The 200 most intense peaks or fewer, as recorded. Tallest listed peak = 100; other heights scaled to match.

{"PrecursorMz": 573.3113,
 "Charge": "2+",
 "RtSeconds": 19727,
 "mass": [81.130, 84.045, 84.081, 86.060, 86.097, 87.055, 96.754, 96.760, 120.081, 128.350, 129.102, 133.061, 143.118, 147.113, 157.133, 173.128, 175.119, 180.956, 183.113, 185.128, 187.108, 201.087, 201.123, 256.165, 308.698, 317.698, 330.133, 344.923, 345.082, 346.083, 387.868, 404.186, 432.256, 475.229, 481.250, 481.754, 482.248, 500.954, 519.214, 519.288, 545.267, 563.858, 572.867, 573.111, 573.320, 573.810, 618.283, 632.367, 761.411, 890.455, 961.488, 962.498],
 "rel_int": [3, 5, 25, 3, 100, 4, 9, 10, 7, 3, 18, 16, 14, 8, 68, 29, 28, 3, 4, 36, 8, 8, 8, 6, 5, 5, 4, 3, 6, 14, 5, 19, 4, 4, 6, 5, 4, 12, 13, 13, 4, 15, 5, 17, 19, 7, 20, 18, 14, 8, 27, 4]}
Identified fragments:
m/z 175.119: y1 +R
m/z 432.256: y3 +KE
m/z 519.288: y4 +S
m/z 632.367: y5 +L
m/z 761.411: y6 +E
m/z 890.455: y7 +E
m/z 961.488: y8 +A
m/z 481.250: y8^2
m/z 185.128: b2 +AI
m/z 256.165: b3 +A
m/z 157.133: a2
m/z 173.128: internal LS-CO
m/z 183.113: internal LS-H2O
m/z 201.087: internal AE
m/z 201.123: internal LS
m/z 84.045: E-H2O immonium
m/z 84.081: K-NH3 immonium
m/z 86.097: L/I immonium
m/z 481.754: y8^2 M+1
m/z 962.498: y8 M+1
Suggested sequence: AIAEELSKER
Conf.: 99%
Elemental formula: C48H84N14O18
Monoisotopic mass: 1144.6088 Da
Share of listed intensity explained: 59%
Backbone bonds with an ion: 7 of 9
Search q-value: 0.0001
Observed mass: 1144.608 Da

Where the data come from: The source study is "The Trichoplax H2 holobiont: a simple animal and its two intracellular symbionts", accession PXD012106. The specimen is from Trichoplax sp. H2. Sample details: material: whole animals. The proteins were cleaved with trypsin. Instrument: Q Exactive (fragmentation by HCD).